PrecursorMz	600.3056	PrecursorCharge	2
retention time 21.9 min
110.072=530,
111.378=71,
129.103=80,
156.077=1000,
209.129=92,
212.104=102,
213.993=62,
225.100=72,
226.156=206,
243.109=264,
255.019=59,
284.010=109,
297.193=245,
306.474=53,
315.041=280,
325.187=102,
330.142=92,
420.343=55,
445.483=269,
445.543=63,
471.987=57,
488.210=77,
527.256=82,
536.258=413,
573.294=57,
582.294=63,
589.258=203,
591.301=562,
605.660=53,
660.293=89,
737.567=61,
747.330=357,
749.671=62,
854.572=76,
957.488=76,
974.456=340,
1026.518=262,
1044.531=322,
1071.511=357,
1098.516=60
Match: KPGGLSATGTSSH
Confidence in the match: confident
PTMs: none | Monoisotopic mass: 1198.5942 Da | Matched intensity: 74% | Bond coverage: 9 of 12 | Protein: Fc receptor-like protein 3 (FCRL3, Q96P31) | Residues: 602-614 | Organism: Homo sapiens | Precursor neutral mass: 1198.597 Da | Order not shown by the fragments: G3-L5, G9-T10
Annotated peaks:
m/z 110.072: Imm-H
m/z 156.077: y1
m/z 209.129: b2-NH3
m/z 212.104: internal PGG
m/z 225.100: y2-H2O
m/z 226.156: b2
m/z 243.109: y2
m/z 325.187: internal PGGL
m/z 330.142: y3
m/z 488.210: y5
m/z 527.256: y12-H2O++
m/z 536.258: y12++
m/z 589.258: y6
m/z 591.301: precursor-H2O++
m/z 660.293: y7
m/z 747.330: y8
m/z 974.456: y11
m/z 1026.518: b12-H2O
m/z 1044.531: b12
m/z 1071.511: y12

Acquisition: The analysed material came from Homo sapiens. Which fragmentation method? HCD.